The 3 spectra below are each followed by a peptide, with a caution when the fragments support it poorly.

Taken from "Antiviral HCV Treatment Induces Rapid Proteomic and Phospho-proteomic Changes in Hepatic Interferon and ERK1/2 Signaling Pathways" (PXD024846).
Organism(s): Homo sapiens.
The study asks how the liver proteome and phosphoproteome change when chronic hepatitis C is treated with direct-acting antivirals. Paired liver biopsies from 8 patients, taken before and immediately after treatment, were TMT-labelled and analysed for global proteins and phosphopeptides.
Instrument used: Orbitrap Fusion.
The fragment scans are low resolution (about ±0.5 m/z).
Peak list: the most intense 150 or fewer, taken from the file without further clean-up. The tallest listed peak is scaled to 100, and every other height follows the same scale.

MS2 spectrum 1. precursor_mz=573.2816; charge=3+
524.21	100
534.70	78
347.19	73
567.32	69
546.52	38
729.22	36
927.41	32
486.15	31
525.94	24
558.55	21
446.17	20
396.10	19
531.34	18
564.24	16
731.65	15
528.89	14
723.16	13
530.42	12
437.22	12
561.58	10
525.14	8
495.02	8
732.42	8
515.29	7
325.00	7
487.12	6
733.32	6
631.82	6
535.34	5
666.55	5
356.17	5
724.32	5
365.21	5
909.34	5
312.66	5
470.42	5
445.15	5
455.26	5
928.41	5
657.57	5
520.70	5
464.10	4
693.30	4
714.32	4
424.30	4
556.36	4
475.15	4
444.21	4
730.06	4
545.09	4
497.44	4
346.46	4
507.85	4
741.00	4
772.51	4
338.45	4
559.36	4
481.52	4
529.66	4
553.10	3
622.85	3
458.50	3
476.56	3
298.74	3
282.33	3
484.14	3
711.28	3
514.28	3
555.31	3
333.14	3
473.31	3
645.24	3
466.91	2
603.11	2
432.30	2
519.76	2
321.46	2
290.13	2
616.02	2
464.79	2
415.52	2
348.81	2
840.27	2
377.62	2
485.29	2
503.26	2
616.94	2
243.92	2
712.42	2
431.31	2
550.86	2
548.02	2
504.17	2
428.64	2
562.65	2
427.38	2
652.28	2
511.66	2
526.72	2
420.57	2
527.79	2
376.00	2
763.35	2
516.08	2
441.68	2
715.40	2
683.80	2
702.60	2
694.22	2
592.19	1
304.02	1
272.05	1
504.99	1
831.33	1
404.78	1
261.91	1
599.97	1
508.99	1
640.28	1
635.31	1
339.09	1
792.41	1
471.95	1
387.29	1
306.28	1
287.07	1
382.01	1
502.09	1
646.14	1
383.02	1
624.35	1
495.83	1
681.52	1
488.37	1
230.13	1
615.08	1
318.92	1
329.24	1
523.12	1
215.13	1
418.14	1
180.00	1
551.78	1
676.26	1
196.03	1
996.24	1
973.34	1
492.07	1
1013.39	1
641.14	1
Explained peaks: 347.19 is b4-H3PO4++, 396.10 is b4++ or b5-H3PO4++, 446.17 is b6-H3PO4++, 486.15 is b6-H2O++ or y4-H2O, 495.02 is b7-H3PO4++ or b6++, 534.70 is b7-H2O++, 622.85 is b9-H3PO4++, 666.55 is b10-H3PO4++, 729.22 is y6, 730.06 is y6 M+1, 927.41 is y8, 928.41 is y8 M+1
Putative peptide: (+229.16)-TRHS(+79.97)PTPQQSNR - confident, 98%
Matched intensity: 31%
Cleavages seen: 2 of 11
Protein match: Serine/arginine repetitive matrix protein 1 (SRRM1, Q8IYB3)
Order not shown by the fragments: T1-S4, P5-T6, P7-R12

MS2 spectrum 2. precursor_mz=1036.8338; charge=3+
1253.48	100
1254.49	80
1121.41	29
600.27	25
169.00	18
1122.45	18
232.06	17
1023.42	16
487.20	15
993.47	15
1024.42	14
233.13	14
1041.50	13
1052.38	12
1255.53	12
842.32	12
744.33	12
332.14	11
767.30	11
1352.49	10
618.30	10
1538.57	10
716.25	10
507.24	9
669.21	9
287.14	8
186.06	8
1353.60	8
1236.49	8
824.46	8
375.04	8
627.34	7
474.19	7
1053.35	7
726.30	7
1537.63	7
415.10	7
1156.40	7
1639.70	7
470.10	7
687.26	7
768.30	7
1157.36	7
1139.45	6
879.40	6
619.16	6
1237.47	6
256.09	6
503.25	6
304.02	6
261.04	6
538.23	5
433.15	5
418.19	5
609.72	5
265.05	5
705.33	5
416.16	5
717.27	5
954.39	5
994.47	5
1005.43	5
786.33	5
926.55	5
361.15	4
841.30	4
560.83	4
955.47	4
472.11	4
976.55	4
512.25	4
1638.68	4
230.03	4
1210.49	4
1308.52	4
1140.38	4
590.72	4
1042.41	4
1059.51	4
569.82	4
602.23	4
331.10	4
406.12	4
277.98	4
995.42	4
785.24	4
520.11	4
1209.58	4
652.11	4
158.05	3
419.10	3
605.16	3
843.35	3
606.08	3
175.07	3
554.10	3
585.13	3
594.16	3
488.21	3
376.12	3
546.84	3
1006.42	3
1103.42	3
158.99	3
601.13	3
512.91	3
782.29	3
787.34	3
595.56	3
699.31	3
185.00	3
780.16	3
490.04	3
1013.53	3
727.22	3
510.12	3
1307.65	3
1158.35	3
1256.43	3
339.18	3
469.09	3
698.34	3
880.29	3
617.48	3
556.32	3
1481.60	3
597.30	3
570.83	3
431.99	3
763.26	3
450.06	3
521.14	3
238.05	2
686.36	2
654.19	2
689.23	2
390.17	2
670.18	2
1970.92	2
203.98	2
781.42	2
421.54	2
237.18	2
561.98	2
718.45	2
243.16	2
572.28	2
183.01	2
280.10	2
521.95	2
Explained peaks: 158.05 is y1-NH3, 175.07 is y1, 232.06 is y2, 331.10 is b1, 361.15 is y3, 390.17 is a2, 418.19 is b2, 474.19 is y4, 487.20 is b3-H2O, 488.21 is b3-H2O M+1, 600.27 is b4-H2O, 601.13 is b4-H2O M+1, 602.23 is y5, 618.30 is b4, 687.26 is b5-H3PO4, 716.25 is y6, 717.27 is y6 M+1, 744.33 is b6-H3PO4, 767.30 is b5-H2O, 768.30 is b5-H2O M+1, 785.24 is b5, 786.33 is b13++, 841.30 is b7-H3PO4, 842.32 is b6, 843.35 is b6 M+1, 954.39 is b8-H3PO4, 993.47 is y8, 994.47 is y8 M+1, 1041.50 is b9-H3PO4, 1042.41 is b9-H3PO4 M+1, 1052.38 is b8, 1053.35 is b8 M+1, 1121.41 is b9-H2O, 1122.45 is b9-H2O M+1, 1156.40 is y9, 1209.58 is b11-H3PO4, 1236.49 is b10, 1237.47 is b10 M+1, 1253.48 is y10, 1254.49 is y10 M+1, 1307.65 is b11, 1352.49 is y11, 1353.60 is y11 M+1, 1537.63 is y13, 1638.68 is y14
Putative peptide: (+229.16)-TSSIS(+79.97)GPLSPAYTGQVPYNYNQLEGR - tentative, 60% or (+229.16)-TSS(+79.97)ISGPLSPAYTGQVPYNYNQLEGR - doubtful, 35%
The peaks do not settle the modification site.

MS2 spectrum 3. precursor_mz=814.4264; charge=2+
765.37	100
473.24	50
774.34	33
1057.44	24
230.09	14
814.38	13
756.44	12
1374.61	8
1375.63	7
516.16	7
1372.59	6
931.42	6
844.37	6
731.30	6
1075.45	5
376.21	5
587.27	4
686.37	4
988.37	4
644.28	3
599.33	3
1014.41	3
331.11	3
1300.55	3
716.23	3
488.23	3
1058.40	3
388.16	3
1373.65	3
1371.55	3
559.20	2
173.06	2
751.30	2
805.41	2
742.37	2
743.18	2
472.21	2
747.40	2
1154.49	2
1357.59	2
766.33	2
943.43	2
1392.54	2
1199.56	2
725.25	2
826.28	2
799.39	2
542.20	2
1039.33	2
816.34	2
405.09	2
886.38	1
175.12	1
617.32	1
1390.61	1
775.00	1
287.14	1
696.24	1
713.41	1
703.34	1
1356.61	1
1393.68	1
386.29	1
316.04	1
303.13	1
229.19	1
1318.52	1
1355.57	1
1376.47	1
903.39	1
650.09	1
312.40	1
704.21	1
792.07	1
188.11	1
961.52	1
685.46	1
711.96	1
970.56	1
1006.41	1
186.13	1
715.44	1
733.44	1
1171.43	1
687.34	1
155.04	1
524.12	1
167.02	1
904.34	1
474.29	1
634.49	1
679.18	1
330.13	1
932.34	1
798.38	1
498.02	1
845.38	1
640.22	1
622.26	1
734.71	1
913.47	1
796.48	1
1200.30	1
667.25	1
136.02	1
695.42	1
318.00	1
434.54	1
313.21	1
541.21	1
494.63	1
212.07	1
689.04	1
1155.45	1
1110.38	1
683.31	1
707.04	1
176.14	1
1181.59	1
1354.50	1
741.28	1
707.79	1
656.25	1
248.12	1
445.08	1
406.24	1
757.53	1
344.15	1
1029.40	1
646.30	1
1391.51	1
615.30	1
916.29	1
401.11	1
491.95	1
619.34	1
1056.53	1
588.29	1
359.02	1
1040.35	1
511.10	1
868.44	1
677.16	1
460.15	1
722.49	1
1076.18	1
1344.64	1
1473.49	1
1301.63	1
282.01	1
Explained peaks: 376.21 is y1, 388.16 is b2, 473.24 is y2, 474.29 is y2 M+1, 488.23 is a3, 516.16 is b3, 587.27 is y3, 588.29 is y3 M+1, 599.33 is b4-H2O, 765.37 is parent-H3PO4++, 805.41 is parent-H2O++, 844.37 is b7-H3PO4, 845.38 is b7-H3PO4 M+1, 1014.41 is y8-H3PO4, 1057.44 is b9-H3PO4, 1058.40 is b9-H3PO4 M+1
Putative peptide: (+229.16)-SAQTSAS(+79.97)VNPK(+229.16) - fairly confident, 90% or (+229.16)-SAQTS(+79.97)ASVNPK(+229.16) - doubtful, 5%
The peaks do not settle the modification site.
Matched intensity: 46%
Cleavages seen: 5 of 10
Order not shown by the fragments: S1-A2, T4-V8